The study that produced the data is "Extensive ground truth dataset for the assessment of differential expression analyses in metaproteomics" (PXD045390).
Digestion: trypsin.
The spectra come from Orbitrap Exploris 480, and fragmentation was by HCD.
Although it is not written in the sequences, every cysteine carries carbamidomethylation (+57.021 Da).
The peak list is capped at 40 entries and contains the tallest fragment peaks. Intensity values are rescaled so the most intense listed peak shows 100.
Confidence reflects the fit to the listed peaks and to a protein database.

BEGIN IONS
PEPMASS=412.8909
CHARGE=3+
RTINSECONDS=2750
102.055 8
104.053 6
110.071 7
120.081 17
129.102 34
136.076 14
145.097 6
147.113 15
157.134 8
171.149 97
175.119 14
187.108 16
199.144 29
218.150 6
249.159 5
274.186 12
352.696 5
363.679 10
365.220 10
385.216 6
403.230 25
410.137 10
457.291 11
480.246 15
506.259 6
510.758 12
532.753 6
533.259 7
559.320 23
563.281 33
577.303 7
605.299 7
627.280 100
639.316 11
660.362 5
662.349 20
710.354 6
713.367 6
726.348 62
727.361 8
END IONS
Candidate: KFTEATGVEVR (confidence 0.99)
Elemental formula: C54H89N15O18
Calculated monoisotopic mass: 1235.6510 Da
Precursor mass error: -0.1 ppm
Bonds covered: 6 of 10
Order taken from the database: K1-E4, G7-V8
Assignments: 175.119 [y1], 274.186 [y2], 403.230 [y3], 559.320 [y5], 660.362 [y6], 506.259 [b4], 577.303 [b5], 385.216 [y3-H2O], 102.055 [imm E], 120.081 [imm F]
Looks chimeric with: VVM[Oxidation]DFAK, 2+, precursor 413.21. Ions: 147.113 [y1], 199.144 [b2], 218.150 [y2], 365.220 [y3], 480.246 [y4], 627.280 [y5], 726.348 [y6]